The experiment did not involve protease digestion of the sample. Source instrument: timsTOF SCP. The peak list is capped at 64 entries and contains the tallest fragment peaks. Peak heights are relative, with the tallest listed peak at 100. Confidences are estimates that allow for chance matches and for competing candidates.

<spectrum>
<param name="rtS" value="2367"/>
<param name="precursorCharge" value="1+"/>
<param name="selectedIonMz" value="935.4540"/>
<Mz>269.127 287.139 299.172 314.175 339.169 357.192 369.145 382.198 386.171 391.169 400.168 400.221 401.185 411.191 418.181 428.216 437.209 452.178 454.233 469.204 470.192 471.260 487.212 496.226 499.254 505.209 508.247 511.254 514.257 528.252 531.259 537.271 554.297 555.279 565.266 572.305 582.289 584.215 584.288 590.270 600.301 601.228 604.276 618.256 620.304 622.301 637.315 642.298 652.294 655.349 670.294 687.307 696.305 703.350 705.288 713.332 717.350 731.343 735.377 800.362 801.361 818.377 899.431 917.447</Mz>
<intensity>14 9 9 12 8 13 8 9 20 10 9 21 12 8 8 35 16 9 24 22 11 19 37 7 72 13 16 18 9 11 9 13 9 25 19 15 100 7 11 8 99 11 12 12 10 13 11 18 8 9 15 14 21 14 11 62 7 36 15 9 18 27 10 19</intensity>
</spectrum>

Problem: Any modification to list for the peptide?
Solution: No, none to report.

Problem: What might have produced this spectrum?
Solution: AEINATMSV
Confidence: firm

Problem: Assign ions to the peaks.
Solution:
  269.13 int. NAT-H2O
  287.14 int. NAT
  299.17 int. INA
  314.18 b3+
  391.17 int. ATMS
  400.22 a4+
  411.19 b4-NH3+
  418.18 int. NATM
  428.22 b4+
  437.21 y4+
  471.26 a5+
  499.25 b5+
  508.25 y5+
  572.31 a6+
  582.29 b6-H2O+
  600.30 b6+
  604.28 y6-H2O+
  703.35 a7+
  713.33 b7-H2O+
  731.34 b7+
  735.38 y7+
  800.36 b8-H2O+
  818.38 b8+
  917.45 prec-H2O+

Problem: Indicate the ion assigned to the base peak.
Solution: You are looking at b6-H2O+ at m/z 582.289, which corresponds to the first 6 residues (AEINAT), charge 1+ after loss of water.